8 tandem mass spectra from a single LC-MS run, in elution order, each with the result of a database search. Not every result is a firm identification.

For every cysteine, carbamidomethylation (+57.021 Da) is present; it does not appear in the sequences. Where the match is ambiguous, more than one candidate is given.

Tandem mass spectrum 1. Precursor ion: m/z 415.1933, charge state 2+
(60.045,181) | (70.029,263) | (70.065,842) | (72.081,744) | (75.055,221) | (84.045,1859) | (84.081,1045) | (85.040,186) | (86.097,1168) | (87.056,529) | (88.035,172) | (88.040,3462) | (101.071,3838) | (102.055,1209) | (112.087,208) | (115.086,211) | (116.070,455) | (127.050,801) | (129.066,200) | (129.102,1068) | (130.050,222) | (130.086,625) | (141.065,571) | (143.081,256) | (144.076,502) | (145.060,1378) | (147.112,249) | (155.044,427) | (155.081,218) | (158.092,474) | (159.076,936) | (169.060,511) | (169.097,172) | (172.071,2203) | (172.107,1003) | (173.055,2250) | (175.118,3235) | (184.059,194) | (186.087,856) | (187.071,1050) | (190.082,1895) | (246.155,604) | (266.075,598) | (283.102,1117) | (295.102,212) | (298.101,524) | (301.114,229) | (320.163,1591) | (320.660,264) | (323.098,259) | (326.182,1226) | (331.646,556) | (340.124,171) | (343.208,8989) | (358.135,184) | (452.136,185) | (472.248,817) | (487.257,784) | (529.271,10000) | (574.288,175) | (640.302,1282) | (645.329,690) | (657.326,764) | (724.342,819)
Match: N[Deamidated]GQGEPAR, probability 99%
Mods: deamidation on N1 | Elemental formula: C32H52N12O14 | Share of listed intensity explained: 71% | Precursor neutral mass: 828.372 Da | Stretches of unproven order: N1-G2
Ions assigned:
(60.045,181) <?> | (70.029,263) <?> | (70.065,842) <imm. P> | (72.081,744) <?> | (75.055,221) <?> | (84.045,1859) <imm. E-H2O> | (84.081,1045) <?> | (85.040,186) <?> | (86.097,1168) <?> | (87.056,529) <?> | (88.035,172) <?> | (88.040,3462) <a1> | (101.071,3838) <imm. Q> | (102.055,1209) <imm. E> | (112.087,208) <imm. R-NH3> | (115.086,211) <?> | (116.070,455) <?> | (127.050,801) <?> | (129.066,200) <?> | (129.102,1068) <?> | (130.050,222) <?> | (130.086,625) <?> | (141.065,571) <?> | (143.081,256) <?> | (144.076,502) <?> | (145.060,1378) <a2> | (147.112,249) <?> | (155.044,427) <b2-H2O> | (155.081,218) <?> | (158.092,474) <y1-NH3> | (159.076,936) <internal GE-CO> | (169.060,511) <internal GE-H2O> | (169.097,172) <internal PA> | (172.071,2203) <?> | (172.107,1003) <?> | (173.055,2250) <b2> | (175.118,3235) <y1> | (184.059,194) <?> | (186.087,856) <internal GQ> | (187.071,1050) <internal GE> | (190.082,1895) <?> | (246.155,604) <y2> | (266.075,598) <?> | (283.102,1117) <b3-H2O> | (295.102,212) <?> | (298.101,524) <?> | (301.114,229) <b3> | (320.163,1591) <y6-H2O^2> | (320.660,264) <?> | (323.098,259) <?> | (326.182,1226) <y3-NH3> | (331.646,556) <?> | (340.124,171) <b4-H2O> | (343.208,8989) <y3> | (358.135,184) <b4> | (452.136,185) <?> | (472.248,817) <y4> | (487.257,784) <?> | (529.271,10000) <y5> | (574.288,175) <?> | (640.302,1282) <y6-NH3> | (645.329,690) <?> | (657.326,764) <y6> | (724.342,819) <?>

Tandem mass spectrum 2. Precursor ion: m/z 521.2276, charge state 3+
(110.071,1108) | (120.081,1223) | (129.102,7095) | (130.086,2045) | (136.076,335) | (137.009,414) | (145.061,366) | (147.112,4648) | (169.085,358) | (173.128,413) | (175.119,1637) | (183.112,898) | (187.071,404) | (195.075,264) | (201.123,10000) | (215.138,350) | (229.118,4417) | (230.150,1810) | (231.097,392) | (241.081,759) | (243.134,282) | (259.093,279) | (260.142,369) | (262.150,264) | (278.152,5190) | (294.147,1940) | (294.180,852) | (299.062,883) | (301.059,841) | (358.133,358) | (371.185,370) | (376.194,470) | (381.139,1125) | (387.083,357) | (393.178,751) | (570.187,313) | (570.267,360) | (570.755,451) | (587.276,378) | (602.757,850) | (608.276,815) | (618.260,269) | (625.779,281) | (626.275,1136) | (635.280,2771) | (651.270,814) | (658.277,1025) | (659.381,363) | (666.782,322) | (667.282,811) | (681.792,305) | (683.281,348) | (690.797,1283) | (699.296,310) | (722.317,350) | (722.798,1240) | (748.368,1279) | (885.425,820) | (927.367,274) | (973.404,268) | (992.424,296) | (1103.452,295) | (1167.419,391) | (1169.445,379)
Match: VEEGM[Oxidation]N[Deamidated]HINQDMK, probability 90%
Mods: oxidation on M5 and deamidation on N6 | Elemental formula: C62H100N18O25S2 | Share of listed intensity explained: 66% | Precursor neutral mass: 1560.661 Da | Stretches of unproven order: V1-E2, G4-N6, N9-Q10
Ions assigned:
(110.071,1108) <imm. H> | (120.081,1223) <?> | (129.102,7095) <y1-H2O> | (130.086,2045) <y1-NH3> | (136.076,335) <?> | (137.009,414) <?> | (145.061,366) <?> | (147.112,4648) <y1> | (169.085,358) <?> | (173.128,413) <?> | (175.119,1637) <?> | (183.112,898) <?> | (187.071,404) <internal EG> | (195.075,264) <?> | (201.123,10000) <a2> | (215.138,350) <?> | (229.118,4417) <b2> | (230.150,1810) <?> | (231.097,392) <internal EE-CO> | (241.081,759) <internal EE-H2O> | (243.134,282) <?> | (259.093,279) <internal EE> | (260.142,369) <y2-H2O> | (262.150,264) <?> | (278.152,5190) <y2> | (294.147,1940) <?> | (294.180,852) <?> | (299.062,883) <?> | (301.059,841) <?> | (358.133,358) <internal NQD> | (371.185,370) <?> | (376.194,470) <?> | (381.139,1125) <?> | (387.083,357) <?> | (393.178,751) <y3> | (570.187,313) <?> | (570.267,360) <?> | (570.755,451) <y10-CH4SO^2> | (587.276,378) <?> | (602.757,850) <y10^2> | (608.276,815) <?> | (618.260,269) <y5-NH3> | (625.779,281) <?> | (626.275,1136) <?> | (635.280,2771) <y5> | (651.270,814) <?> | (658.277,1025) <y11-H2O^2> | (659.381,363) <?> | (666.782,322) <?> | (667.282,811) <y11^2> | (681.792,305) <?> | (683.281,348) <?> | (690.797,1283) <?> | (699.296,310) <?> | (722.317,350) <?> | (722.798,1240) <y12-H2O^2> | (748.368,1279) <y6> | (885.425,820) <y7> | (927.367,274) <?> | (973.404,268) <?> | (992.424,296) <?> | (1103.452,295) <?> | (1167.419,391) <?> | (1169.445,379) <?>

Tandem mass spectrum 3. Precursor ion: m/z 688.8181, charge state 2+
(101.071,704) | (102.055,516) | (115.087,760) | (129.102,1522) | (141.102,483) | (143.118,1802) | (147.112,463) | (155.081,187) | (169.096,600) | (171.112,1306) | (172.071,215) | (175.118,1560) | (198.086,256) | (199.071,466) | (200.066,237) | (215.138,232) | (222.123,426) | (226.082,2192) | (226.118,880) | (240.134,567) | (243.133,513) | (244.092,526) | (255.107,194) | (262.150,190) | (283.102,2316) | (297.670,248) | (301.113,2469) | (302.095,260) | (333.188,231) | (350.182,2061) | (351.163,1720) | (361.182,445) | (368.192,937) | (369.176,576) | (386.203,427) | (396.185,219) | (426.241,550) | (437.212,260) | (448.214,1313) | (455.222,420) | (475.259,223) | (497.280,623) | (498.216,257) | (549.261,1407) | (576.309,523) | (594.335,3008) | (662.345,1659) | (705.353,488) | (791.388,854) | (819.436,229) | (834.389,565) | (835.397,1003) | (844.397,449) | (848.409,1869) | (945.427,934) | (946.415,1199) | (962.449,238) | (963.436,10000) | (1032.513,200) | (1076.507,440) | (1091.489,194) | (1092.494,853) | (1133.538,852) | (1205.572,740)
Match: ENGIN[Deamidated]GELTSADR, probability 99%
Mods: deamidation on N5 | Elemental formula: C54H89N17O25 | Share of listed intensity explained: 58% | Precursor neutral mass: 1375.622 Da | Stretches of unproven order: E1-N2, A11-D12
Ions assigned:
(101.071,704) <?> | (102.055,516) <a1> | (115.087,760) <?> | (129.102,1522) <?> | (141.102,483) <?> | (143.118,1802) <internal GI-CO> | (147.112,463) <?> | (155.081,187) <?> | (169.096,600) <?> | (171.112,1306) <internal GI> | (172.071,215) <internal NG> | (175.118,1560) <y1> | (198.086,256) <?> | (199.071,466) <?> | (200.066,237) <?> | (215.138,232) <internal LT> | (222.123,426) <?> | (226.082,2192) <b2-H2O> | (226.118,880) <?> | (240.134,567) <?> | (243.133,513) <internal EL> | (244.092,526) <b2> | (255.107,194) <?> | (262.150,190) <?> | (283.102,2316) <b3-H2O> | (297.670,248) <?> | (301.113,2469) <b3> | (302.095,260) <internal N[Deamidated]GE> | (333.188,231) <?> | (350.182,2061) <?> | (351.163,1720) <?> | (361.182,445) <y3> | (368.192,937) <?> | (369.176,576) <?> | (386.203,427) <?> | (396.185,219) <b4-H2O> | (426.241,550) <?> | (437.212,260) <?> | (448.214,1313) <y4> | (455.222,420) <?> | (475.259,223) <?> | (497.280,623) <?> | (498.216,257) <?> | (549.261,1407) <y5> | (576.309,523) <?> | (594.335,3008) <?> | (662.345,1659) <y6> | (705.353,488) <?> | (791.388,854) <y7> | (819.436,229) <?> | (834.389,565) <?> | (835.397,1003) <?> | (844.397,449) <?> | (848.409,1869) <y8> | (945.427,934) <y9-H2O> | (946.415,1199) <y9-NH3> | (962.449,238) <?> | (963.436,10000) <y9> | (1032.513,200) <?> | (1076.507,440) <?> | (1091.489,194) <?> | (1092.494,853) <?> | (1133.538,852) <y11> | (1205.572,740) <?>

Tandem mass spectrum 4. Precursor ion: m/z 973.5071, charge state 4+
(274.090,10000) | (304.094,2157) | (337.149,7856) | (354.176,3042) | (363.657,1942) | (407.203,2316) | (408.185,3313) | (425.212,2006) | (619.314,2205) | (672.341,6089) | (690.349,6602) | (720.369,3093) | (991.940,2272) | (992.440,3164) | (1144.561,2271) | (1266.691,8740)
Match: QPQAPPAPQQTPSTQAQGLPTQAQATPQHQQQLFLK selected as M+1, probability 60%
Precursor neutral mass: 3889.999 Da (M+1 peak)
Ions assigned:
(274.090,10000) <?> | (304.094,2157) <?> | (337.149,7856) <b3-NH3> | (354.176,3042) <b3> | (363.657,1942) <?> | (407.203,2316) <b4-H2O> | (408.185,3313) <b4-NH3> | (425.212,2006) <b4> | (619.314,2205) <b6> | (672.341,6089) <b7-H2O> | (690.349,6602) <b7> | (720.369,3093) <?> | (991.940,2272) <?> | (992.440,3164) <?> | (1144.561,2271) <b11> | (1266.691,8740) <y10>

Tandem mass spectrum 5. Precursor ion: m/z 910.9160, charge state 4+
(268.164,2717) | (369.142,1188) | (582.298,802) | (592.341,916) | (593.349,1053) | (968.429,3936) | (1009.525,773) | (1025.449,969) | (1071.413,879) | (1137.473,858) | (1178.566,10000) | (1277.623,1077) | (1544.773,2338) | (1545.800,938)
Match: QEQAPVEDAGPAGAN[Deamidated]EDDSDVPAVVPLSEYDAVER, probability 45%; or QEQAPVEDAGPAGANEDDSDVPAVVPLSEYDAVER selected as M+1, probability 10%
Either deamidation, or the instrument picked a heavier isotope.
Precursor neutral mass: 3639.635 Da
Ions assigned (first sequence):
(268.164,2717) <internal APV> | (369.142,1188) <b3-NH3> | (582.298,802) <?> | (592.341,916) <?> | (593.349,1053) <?> | (968.429,3936) <b9> | (1009.525,773) <?> | (1025.449,969) <b10> | (1071.413,879) <?> | (1137.473,858) <?> | (1178.566,10000) <y10> | (1277.623,1077) <y11> | (1544.773,2338) <y14> | (1545.800,938) <?>

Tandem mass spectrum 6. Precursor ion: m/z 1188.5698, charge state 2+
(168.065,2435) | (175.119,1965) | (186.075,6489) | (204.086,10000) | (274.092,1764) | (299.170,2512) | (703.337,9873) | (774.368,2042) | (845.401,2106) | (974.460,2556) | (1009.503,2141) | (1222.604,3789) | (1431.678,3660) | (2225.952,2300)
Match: GLQVQEGTMSWALEAAPQTSDR selected as M+1, probability 90%
Mods: none | Elemental formula: C100H159N29O36S | Share of listed intensity explained: 46% | Precursor neutral mass: 2375.125 Da (M+1 peak) | Stretches of unproven order: G1-Q3, V4-M9, S10-L13, P17-D21
Ions assigned:
(168.065,2435) <?> | (175.119,1965) <y1> | (186.075,6489) <?> | (204.086,10000) <?> | (274.092,1764) <?> | (299.170,2512) <b3> | (703.337,9873) <y6> | (774.368,2042) <y7> | (845.401,2106) <y8> | (974.460,2556) <y9> | (1009.503,2141) <?> | (1222.604,3789) <?> | (1431.678,3660) <y13> | (2225.952,2300) <?>

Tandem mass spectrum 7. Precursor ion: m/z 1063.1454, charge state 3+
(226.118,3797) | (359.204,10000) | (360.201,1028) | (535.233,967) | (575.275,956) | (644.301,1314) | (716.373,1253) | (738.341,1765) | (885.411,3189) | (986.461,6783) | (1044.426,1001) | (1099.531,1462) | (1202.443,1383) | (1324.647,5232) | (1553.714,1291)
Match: AGSAFLNPEGDSGTEAENDPQLTFYTDPSR selected as M+1, probability 90%
Mods: none | Elemental formula: C136H200N36O53 | Share of listed intensity explained: 86% | Precursor neutral mass: 3186.414 Da (M+1 peak) | Stretches of unproven order: A1-E17, N18-D19, P20-Q21, T26-D27, P28-R30
Ions assigned:
(226.118,3797) <internal PQ> | (359.204,10000) <y3> | (360.201,1028) <?> | (535.233,967) <?> | (575.275,956) <y5> | (644.301,1314) <b7-NH3> | (716.373,1253) <?> | (738.341,1765) <y6> | (885.411,3189) <y7> | (986.461,6783) <y8> | (1044.426,1001) <?> | (1099.531,1462) <y9> | (1202.443,1383) <?> | (1324.647,5232) <y11> | (1553.714,1291) <y13>

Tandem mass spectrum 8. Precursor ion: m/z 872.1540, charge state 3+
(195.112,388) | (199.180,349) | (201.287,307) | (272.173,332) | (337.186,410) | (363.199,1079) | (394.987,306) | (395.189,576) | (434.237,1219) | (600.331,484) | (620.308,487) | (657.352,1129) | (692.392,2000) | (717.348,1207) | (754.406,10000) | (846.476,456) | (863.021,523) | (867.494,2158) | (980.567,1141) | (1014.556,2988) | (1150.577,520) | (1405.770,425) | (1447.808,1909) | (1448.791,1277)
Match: LLAPPEAPGPAPPPAAWIIPGPTTGPK selected as M+1, probability 90%
Mods: none | Elemental formula: C125H193N29O32 | Share of listed intensity explained: 84% | Precursor neutral mass: 2613.440 Da (M+1 peak) | Stretches of unproven order: L1-A7, P8-G9, P10-A11, P14-A16, P22-K27
Ions assigned:
(195.112,388) <internal PP> | (199.180,349) <a2> | (201.287,307) <?> | (272.173,332) <?> | (337.186,410) <internal PPAA> | (363.199,1079) <internal PAPP> | (394.987,306) <?> | (395.189,576) <internal APPE> | (434.237,1219) <internal PPPAA> | (600.331,484) <y6> | (620.308,487) <?> | (657.352,1129) <y7> | (692.392,2000) <b7> | (717.348,1207) <?> | (754.406,10000) <y8> | (846.476,456) <b9> | (863.021,523) <?> | (867.494,2158) <y9> | (980.567,1141) <y10> | (1014.556,2988) <b11> | (1150.577,520) <?> | (1405.770,425) <y14> | (1447.808,1909) <b16> | (1448.791,1277) <?>

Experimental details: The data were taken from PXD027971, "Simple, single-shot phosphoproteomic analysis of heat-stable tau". Organisms in this study: Macaca mulatta and Rattus norvegicus. Recorded for this sample: material: dorsolateral prefrontal cortex; time: 19.5 years of age; age group: aged, low tau phosphorylation; extract: heat-stable fraction, total lysate (unenriched). Digestion was done with trypsin. Measurements were performed with Q Exactive as the instrument.